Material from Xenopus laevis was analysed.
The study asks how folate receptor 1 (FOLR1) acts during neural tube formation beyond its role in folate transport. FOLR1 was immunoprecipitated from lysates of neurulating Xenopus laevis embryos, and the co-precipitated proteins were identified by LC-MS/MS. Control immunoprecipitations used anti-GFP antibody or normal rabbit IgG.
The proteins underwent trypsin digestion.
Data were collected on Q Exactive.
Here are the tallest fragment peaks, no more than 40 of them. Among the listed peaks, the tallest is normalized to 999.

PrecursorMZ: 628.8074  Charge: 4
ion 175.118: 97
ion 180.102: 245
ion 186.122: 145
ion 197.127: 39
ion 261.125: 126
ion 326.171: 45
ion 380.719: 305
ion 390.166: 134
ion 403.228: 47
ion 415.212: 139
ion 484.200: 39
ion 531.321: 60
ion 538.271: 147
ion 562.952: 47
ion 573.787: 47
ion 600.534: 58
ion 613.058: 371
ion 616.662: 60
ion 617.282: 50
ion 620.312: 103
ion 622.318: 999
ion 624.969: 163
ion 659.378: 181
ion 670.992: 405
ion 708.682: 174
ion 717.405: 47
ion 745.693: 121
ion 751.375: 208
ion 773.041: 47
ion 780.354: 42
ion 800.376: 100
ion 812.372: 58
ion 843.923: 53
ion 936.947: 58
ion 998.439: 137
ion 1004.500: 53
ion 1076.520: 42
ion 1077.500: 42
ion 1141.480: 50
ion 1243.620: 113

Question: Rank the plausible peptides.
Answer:
#1 LM[Oxidation]ELHGEGGGSGKPAADETGAKVER (confidence 0.99)

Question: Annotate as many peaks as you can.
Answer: y(1) 175.118 | int GK 186.122 | b(2)-CH4SO 197.127 | b(2) 261.125 | b(3)-CH4SO 326.171 | y(7)^2 380.719 | b(3) 390.166 | y(3) 403.228 | y(12)^3 415.212 | int PAADE 484.200 | y(4) 531.321 | y(10)^2 538.271 | y(18)^3 562.952 | y(11)^2 573.787 | y(24)^4 600.534 | y(12)^2 622.318 | y(20)^3 624.969 | y(6) 659.378 | y(23)^3 751.375 | y(24)^3 800.376 | b(17)^2 812.372 | y(18)^2 843.923 | y(20)^2 936.947 | y(9) 1004.500 | b(12) 1141.480 | y(12) 1243.620